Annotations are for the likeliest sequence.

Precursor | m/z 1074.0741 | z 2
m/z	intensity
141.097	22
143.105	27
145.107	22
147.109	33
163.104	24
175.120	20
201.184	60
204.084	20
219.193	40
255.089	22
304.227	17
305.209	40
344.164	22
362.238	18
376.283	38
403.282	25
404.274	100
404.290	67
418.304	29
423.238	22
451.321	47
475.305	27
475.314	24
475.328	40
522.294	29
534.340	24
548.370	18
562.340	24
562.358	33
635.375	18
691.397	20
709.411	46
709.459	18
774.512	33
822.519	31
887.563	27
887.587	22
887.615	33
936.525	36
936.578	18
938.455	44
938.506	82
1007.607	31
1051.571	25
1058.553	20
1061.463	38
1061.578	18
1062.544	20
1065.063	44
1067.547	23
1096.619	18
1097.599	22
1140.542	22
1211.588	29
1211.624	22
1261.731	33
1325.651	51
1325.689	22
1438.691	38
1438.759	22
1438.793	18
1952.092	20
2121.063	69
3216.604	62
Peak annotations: 175.12 y1, 376.28 a1, 404.27 b1, 423.24 y3, 475.31 b2, 522.29 y4, 562.36 b3, 691.40 b4-18, 709.41 b4, 822.52 b5, 938.51 y8, 1065.06 parent-18(2+), 1140.54 y10, 1211.59 y11, 1325.65 y12, 1438.69 y13
Peptide call: [iTRAQ8plex]-VASFINASDSSEIVFTR
Match probability: 99%
Modified residues: an iTRAQ 8-plex tag on the N-terminus
Formula: C88[13C]7H151N24[15N]O31
Matched intensity: 31%
Cleavages seen: 11 of 16
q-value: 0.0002
Observed mass: 2146.134 Da

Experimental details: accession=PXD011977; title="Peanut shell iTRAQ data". The sample was sourced from Arachis hypogaea. Recorded for this sample: run type: fraction series; material: shell; extract: high-pH reversed-phase peptide fraction; itraq channels: mixed treatment conditions. The enzyme used for digestion was trypsin. MS instrument: TripleTOF 5600.